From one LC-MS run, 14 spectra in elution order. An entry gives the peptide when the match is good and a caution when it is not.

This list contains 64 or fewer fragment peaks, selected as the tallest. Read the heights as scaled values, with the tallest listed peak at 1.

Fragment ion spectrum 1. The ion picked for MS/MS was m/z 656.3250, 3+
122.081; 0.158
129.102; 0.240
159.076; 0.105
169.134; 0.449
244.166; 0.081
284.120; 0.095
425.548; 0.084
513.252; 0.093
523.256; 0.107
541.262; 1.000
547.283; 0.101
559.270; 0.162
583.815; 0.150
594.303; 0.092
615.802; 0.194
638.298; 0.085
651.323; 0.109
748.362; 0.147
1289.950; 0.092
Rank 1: not identified

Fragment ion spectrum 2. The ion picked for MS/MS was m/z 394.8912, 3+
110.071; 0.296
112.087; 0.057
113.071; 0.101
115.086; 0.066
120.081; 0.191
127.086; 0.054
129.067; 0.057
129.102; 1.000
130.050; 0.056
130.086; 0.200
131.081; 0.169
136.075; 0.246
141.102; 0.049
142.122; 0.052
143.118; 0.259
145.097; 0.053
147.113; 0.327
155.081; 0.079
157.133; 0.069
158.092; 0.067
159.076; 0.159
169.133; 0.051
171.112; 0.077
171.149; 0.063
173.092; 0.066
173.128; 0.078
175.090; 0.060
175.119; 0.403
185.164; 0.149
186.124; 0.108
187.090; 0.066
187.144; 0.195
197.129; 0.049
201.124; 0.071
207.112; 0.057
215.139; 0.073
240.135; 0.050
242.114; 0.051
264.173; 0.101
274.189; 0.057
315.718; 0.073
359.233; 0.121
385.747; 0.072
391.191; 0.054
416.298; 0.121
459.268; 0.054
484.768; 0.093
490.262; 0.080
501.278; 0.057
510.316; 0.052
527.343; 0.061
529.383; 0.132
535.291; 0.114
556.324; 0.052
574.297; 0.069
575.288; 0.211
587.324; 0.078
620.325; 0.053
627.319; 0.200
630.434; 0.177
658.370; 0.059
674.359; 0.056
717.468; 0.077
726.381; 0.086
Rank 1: LTGGKVHVTDR
Certainty: almost certain
Modifications: none
Matched intensity: 22%
Peak assignments:
* 175.119 = y1
* 391.191 = y3
* 490.262 = y4
* 627.319 = y5
* 484.768 = y9(2+)
* 535.291 = y10(2+)
* 215.139 = b2
* 158.092 = y1-NH3
* 197.129 = b2-H2O
* 187.144 = a2
* 110.071 = imm. H
* 112.087 = imm. R-NH3

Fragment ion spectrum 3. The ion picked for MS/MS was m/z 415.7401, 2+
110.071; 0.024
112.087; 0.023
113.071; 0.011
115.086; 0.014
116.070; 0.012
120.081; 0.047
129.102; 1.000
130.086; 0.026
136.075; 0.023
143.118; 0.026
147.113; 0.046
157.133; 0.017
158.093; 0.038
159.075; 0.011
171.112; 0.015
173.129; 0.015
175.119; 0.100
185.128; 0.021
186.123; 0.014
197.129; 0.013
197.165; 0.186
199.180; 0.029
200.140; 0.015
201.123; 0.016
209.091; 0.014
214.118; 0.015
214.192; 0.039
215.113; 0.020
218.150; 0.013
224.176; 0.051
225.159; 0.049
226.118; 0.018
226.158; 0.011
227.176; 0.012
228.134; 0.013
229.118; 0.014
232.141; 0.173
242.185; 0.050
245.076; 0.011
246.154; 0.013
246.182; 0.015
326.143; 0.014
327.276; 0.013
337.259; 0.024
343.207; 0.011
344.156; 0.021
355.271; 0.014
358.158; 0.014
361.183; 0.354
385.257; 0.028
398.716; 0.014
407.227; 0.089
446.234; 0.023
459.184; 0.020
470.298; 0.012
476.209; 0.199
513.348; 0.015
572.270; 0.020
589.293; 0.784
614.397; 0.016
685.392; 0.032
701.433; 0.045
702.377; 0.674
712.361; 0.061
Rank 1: no peptide assigned

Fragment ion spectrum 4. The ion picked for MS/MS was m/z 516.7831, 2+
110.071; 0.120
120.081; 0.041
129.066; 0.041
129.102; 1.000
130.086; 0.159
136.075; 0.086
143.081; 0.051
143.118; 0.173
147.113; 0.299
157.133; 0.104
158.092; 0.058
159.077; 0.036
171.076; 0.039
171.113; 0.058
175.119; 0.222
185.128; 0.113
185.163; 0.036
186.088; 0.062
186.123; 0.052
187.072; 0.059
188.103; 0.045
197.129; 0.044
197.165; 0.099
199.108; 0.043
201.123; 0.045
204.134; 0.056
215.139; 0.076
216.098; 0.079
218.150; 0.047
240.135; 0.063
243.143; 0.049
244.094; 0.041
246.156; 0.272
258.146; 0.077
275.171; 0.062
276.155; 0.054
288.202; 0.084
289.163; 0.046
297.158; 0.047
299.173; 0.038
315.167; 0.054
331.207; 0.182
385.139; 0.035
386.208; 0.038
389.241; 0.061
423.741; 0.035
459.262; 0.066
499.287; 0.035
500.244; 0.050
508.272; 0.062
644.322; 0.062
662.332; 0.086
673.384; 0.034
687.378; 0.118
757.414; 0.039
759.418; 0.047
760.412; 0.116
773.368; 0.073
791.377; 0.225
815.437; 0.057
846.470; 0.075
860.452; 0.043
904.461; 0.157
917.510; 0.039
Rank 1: KIEGTDLEK
Certainty: highly likely
Modifications: none
Matched intensity: 39%
Peak assignments:
* 147.113 = y1
* 276.155 = y2
* 389.241 = y3
* 662.332 = y6
* 791.377 = y7
* 904.461 = y8
* 644.322 = b6
* 757.414 = b7
* 129.102 = y1-H2O
* 130.086 = y1-NH3
* 258.146 = y2-H2O
* 773.368 = y7-H2O
* 508.272 = precursor-NH3(2+)

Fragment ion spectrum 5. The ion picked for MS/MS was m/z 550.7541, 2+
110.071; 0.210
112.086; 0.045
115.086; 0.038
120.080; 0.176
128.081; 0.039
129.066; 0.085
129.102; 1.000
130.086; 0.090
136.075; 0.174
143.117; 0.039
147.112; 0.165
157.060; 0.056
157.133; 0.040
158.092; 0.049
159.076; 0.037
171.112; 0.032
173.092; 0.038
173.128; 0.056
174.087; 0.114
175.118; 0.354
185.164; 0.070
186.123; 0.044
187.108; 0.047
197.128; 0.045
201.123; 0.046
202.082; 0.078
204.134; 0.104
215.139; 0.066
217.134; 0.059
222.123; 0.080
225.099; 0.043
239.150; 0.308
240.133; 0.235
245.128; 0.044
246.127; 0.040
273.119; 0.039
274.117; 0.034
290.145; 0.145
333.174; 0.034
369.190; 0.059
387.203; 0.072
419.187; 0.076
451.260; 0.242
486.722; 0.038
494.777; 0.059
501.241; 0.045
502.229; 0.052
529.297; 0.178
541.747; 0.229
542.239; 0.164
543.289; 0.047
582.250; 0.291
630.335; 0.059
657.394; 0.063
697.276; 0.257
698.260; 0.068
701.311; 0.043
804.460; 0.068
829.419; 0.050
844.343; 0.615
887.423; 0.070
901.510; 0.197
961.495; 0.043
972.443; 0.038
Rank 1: QKFDYEDR
Certainty: almost certain
Modifications: none
Matched intensity: 45%
Peak assignments:
* 175.118 = y1
* 290.145 = y2
* 419.187 = y3
* 582.250 = y4
* 697.276 = y5
* 844.343 = y6
* 972.443 = y7
* 486.722 = y7(2+)
* 158.092 = y1-NH3
* 273.119 = y2-NH3
* 239.150 = b2-H2O
* 240.133 = b2-NH3
* 387.203 = b3-NH3
* 501.241 = b4-H2O
* 502.229 = b4-NH3
* 541.747 = precursor-H2O(2+)
* 542.239 = precursor-NH3(2+)
* 112.086 = imm. R-NH3
* 120.080 = imm. F
* 136.075 = imm. Y

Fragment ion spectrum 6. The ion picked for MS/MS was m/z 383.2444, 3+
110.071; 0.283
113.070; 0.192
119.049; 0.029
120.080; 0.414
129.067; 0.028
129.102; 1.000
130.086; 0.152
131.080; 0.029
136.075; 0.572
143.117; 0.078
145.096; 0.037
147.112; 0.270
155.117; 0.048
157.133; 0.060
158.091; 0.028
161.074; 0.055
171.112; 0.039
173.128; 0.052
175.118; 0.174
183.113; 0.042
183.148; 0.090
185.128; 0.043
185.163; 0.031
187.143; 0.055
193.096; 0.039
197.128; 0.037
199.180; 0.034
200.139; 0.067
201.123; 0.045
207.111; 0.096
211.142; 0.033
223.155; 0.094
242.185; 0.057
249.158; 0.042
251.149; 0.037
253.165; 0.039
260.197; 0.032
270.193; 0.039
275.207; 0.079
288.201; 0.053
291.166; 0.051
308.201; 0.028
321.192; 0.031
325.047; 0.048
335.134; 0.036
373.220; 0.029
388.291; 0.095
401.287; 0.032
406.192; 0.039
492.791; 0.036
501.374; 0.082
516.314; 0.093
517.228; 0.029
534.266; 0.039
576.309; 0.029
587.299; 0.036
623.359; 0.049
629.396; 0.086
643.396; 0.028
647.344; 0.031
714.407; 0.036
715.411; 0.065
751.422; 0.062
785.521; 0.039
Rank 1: AKYGNILLKK
Certainty: highly likely
Modifications: none
Matched intensity: 44%
Peak assignments:
* 147.112 = y1
* 275.207 = y2
* 388.291 = y3
* 501.374 = y4
* 785.521 = y7
* 200.139 = b2
* 534.266 = b5
* 647.344 = b6
* 129.102 = y1-H2O
* 130.086 = y1-NH3
* 183.113 = b2-NH3
* 492.791 = b9-NH3(2+)
* 335.134 = int(YGN)
* 136.075 = imm. Y

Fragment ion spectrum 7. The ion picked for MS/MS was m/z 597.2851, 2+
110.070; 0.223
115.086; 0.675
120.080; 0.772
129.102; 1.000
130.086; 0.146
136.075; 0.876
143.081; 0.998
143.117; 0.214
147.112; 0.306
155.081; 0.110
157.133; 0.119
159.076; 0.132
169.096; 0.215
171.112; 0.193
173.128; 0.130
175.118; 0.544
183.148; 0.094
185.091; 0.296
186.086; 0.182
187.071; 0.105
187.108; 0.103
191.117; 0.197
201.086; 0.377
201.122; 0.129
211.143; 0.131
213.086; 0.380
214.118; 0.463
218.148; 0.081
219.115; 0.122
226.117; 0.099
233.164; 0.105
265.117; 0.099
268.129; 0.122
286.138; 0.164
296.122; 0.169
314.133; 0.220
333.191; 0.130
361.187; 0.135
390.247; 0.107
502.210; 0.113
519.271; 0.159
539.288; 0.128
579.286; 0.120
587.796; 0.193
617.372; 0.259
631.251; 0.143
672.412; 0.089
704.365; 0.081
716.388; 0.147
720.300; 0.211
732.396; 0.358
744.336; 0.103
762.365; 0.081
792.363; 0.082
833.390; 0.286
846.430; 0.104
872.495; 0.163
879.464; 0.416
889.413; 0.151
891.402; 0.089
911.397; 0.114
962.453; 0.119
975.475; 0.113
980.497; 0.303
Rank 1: none found

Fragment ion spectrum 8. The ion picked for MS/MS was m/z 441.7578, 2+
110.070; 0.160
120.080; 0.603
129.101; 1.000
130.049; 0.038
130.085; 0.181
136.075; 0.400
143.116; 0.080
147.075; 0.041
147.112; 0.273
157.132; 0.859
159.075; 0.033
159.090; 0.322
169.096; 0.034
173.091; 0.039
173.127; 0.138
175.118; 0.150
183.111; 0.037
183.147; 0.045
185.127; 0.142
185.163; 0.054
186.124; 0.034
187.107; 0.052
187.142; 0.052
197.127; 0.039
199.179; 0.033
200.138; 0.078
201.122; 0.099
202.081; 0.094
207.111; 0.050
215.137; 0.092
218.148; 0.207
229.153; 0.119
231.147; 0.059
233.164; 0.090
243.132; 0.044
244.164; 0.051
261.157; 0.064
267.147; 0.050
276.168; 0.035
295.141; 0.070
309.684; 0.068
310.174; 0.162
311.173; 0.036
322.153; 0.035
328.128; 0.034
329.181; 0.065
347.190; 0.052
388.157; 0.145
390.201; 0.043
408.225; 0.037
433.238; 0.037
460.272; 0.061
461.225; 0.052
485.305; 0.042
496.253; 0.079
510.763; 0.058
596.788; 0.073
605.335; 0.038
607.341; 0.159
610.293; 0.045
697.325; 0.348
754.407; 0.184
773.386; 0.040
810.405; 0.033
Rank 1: KFFLEAK
Certainty: highly likely
Modifications: none
Matched intensity: 39%
Peak assignments:
* 147.112 = y1
* 218.148 = y2
* 347.190 = y3
* 460.272 = y4
* 607.341 = y5
* 754.407 = y6
* 276.168 = b2
* 129.101 = y1-H2O
* 130.085 = y1-NH3
* 200.138 = y2-H2O
* 201.122 = y2-NH3
* 329.181 = y3-H2O
* 433.238 = precursor-NH3(2+)
* 390.201 = int(FLE)
* 408.225 = int(FFL)
* 120.080 = imm. F

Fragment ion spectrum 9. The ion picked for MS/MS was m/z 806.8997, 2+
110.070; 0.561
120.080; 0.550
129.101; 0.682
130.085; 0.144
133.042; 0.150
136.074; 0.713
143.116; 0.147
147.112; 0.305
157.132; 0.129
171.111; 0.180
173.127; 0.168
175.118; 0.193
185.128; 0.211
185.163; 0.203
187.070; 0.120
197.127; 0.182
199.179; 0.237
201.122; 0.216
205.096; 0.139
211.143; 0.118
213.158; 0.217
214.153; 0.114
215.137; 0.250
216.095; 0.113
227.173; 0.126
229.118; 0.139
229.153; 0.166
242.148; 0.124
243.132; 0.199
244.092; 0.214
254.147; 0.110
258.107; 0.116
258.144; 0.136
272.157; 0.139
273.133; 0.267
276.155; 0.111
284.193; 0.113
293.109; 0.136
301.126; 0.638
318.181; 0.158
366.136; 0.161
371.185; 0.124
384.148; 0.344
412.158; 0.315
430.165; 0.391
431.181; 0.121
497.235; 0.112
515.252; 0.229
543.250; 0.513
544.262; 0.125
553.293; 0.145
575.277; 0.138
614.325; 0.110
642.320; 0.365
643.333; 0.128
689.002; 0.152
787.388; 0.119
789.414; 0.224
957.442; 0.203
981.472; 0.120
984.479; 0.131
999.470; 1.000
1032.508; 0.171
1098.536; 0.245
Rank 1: ENTGLVPDAYFSATK
Certainty: highly likely
Modifications: none
Matched intensity: 35%
Peak assignments:
* 147.112 = y1
* 553.293 = y5
* 787.388 = y7
* 999.470 = y9
* 1098.536 = y10
* 244.092 = b2
* 129.101 = y1-H2O
* 130.085 = y1-NH3
* 981.472 = y9-H2O
* 384.148 = b4-H2O
* 497.235 = b5-H2O
* 216.095 = a2
* 254.147 = int(TGL-H2O)
* 272.157 = int(TGL)
* 120.080 = imm. F
* 136.074 = imm. Y

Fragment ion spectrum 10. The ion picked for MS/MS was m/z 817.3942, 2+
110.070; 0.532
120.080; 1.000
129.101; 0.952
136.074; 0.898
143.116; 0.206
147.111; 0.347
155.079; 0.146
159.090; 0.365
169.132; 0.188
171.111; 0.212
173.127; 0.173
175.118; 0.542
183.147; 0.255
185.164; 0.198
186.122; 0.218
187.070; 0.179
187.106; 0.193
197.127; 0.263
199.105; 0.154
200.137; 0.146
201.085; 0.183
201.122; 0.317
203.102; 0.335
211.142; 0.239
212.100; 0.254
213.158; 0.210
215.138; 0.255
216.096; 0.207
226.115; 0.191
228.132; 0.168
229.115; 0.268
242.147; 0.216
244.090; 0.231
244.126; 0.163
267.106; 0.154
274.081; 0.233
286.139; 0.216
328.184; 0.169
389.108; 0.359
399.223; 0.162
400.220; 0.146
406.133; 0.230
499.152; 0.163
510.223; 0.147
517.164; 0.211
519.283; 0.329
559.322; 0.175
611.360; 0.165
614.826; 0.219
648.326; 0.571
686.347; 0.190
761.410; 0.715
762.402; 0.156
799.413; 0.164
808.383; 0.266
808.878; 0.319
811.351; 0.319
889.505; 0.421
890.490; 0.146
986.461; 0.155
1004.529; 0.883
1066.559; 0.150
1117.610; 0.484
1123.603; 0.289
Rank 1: no confident match

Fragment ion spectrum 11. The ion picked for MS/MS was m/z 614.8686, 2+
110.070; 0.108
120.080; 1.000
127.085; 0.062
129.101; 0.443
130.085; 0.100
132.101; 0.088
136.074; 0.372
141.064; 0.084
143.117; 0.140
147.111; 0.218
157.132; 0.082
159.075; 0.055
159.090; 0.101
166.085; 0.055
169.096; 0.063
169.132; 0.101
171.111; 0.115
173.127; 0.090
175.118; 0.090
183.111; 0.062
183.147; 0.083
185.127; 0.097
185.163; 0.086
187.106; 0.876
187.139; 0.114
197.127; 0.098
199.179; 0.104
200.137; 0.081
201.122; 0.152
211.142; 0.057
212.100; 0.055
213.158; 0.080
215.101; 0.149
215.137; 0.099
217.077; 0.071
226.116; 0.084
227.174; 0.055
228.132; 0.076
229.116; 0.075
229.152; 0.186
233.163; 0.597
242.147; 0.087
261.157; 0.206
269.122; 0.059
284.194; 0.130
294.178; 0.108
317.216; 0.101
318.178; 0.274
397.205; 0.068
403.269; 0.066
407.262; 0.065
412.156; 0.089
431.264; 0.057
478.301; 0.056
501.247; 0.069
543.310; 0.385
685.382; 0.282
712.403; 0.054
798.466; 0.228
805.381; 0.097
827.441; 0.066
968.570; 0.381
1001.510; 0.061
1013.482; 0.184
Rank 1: FIGLIAAPEGIK
Certainty: highly likely
Modifications: none
Matched intensity: 46%
Peak assignments:
* 147.111 = y1
* 317.216 = y3
* 543.310 = y5
* 685.382 = y7
* 798.466 = y8
* 968.570 = y10
* 261.157 = b2
* 318.178 = b3
* 431.264 = b4
* 129.101 = y1-H2O
* 130.085 = y1-NH3
* 233.163 = a2
* 403.269 = a4
* 284.194 = int(IGL)
* 397.205 = int(PEGI)
* 120.080 = imm. F

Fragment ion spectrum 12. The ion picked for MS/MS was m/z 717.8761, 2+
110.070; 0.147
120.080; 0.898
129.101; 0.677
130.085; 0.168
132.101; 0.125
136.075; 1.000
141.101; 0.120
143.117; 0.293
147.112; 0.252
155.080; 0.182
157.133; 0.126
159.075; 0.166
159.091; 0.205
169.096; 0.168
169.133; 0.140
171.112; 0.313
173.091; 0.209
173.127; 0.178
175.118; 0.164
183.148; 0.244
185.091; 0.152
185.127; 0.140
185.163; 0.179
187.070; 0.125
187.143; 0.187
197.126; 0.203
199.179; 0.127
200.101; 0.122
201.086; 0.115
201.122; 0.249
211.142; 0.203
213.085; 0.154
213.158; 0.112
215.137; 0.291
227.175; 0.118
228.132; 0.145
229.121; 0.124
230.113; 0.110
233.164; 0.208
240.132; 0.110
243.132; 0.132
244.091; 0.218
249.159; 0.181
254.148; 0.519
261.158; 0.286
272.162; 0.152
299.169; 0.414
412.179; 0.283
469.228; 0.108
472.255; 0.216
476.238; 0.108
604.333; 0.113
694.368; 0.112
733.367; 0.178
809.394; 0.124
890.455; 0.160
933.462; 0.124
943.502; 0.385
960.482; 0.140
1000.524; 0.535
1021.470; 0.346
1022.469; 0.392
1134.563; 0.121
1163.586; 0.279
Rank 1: no confident match

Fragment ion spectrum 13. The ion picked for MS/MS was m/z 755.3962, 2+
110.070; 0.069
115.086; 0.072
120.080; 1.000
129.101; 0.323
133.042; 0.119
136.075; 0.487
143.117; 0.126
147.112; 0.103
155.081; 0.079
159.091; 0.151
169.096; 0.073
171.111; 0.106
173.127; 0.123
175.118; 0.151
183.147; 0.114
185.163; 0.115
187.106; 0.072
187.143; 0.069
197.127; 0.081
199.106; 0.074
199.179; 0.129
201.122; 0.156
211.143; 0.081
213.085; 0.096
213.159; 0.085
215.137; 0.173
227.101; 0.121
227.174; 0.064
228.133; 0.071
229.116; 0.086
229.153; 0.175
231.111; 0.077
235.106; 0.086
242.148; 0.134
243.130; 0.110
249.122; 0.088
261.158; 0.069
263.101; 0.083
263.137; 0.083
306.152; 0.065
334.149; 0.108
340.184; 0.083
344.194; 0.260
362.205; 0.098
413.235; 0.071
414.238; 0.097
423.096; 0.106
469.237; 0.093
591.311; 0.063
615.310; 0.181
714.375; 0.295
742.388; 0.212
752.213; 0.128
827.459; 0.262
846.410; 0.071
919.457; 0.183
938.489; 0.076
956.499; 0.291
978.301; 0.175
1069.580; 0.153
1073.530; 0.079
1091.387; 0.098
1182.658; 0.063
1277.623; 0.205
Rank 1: not identified

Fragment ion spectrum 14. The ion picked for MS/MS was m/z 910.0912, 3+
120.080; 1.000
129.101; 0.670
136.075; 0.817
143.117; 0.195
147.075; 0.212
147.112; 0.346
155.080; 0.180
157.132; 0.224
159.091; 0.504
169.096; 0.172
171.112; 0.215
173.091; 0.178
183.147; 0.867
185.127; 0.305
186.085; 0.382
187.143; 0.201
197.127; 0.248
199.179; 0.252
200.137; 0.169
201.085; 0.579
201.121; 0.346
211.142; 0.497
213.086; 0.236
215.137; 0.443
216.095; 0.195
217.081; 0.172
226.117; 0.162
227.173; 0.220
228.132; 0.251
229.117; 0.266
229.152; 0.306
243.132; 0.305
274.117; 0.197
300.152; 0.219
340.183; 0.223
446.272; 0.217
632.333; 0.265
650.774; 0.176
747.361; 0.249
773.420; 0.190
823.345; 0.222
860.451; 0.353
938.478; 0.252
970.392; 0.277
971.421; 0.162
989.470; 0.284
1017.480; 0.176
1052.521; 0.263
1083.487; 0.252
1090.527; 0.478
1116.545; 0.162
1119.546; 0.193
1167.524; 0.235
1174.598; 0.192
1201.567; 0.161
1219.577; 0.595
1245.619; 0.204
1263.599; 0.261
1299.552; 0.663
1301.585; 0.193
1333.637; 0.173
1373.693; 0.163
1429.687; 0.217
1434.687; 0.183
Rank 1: NNDVQHDFLTDPIETEIDGEWLK
Certainty: almost certain
Modifications: none
Matched intensity: 35%
Peak assignments:
* 147.112 = y1
* 446.272 = y3
* 632.333 = y5
* 747.361 = y6
* 860.451 = y7
* 989.470 = y8
* 1090.527 = y9
* 1219.577 = y10
* 1429.687 = y12
* 970.392 = b8
* 1083.487 = b9
* 1299.552 = b11
* 129.101 = y1-H2O
* 1201.567 = y10-H2O
* 340.183 = int(PIE)
* 120.080 = imm. F
* 159.091 = imm. W

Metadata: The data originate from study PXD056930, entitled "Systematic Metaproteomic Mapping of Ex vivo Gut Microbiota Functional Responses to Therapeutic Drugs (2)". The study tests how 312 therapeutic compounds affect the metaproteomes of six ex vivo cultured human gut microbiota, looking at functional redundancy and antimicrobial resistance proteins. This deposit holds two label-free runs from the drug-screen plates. Conditions of this sample: organism: human gut metagenome; material: feces (ex vivo cultured gut microbiota). Enzymatic digestion was performed using trypsin. Acquisition: HCD on Orbitrap Exploris 480.